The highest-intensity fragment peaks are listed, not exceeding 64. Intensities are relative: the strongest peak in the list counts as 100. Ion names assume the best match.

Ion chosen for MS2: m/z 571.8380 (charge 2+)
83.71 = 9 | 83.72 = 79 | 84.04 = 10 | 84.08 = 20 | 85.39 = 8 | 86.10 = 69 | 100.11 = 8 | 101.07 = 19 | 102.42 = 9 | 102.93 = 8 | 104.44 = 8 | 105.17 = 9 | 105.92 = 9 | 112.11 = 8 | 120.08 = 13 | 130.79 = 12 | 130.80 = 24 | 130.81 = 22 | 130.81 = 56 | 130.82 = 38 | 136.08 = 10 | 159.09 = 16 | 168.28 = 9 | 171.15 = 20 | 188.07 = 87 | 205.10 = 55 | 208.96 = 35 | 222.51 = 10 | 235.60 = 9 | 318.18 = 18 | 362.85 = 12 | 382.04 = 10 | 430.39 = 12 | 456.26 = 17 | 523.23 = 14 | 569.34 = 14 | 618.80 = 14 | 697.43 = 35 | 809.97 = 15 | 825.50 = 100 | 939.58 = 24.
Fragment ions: 205.10 is y1 +W, 318.18 is y2 +L, 456.26 is b4, 569.34 is b5 +L, 697.43 is b6 +K, 825.50 is b7 +Q, 84.04 is immonium Q-NH3, 84.08 is immonium K-NH3, 86.10 is immonium L/I, 101.07 is immonium Q, 159.09 is immonium W
Suggested sequence: RLADLKQLW
Confidence: 99%
Modifications: none; Precursor mass error: +0.6 ppm; Backbone bonds with an ion: 5 of 8; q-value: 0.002; From protein: Spectrin beta chain, non-erythrocytic 1 (SPTBN1, Q01082); Position in protein: 1566-1574; Organism: Homo sapiens; Measured neutral mass: 1141.661 Da

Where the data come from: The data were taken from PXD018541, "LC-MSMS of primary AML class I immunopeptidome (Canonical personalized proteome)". The sample is from Homo sapiens. Experimental condition: material: leukemic blasts; clinical group: acute myeloid leukemia; extract: MHC class I peptides. Was there a digestion step? No, the peptides were measured without protease treatment. What were the spectra measured on? Q Exactive HF.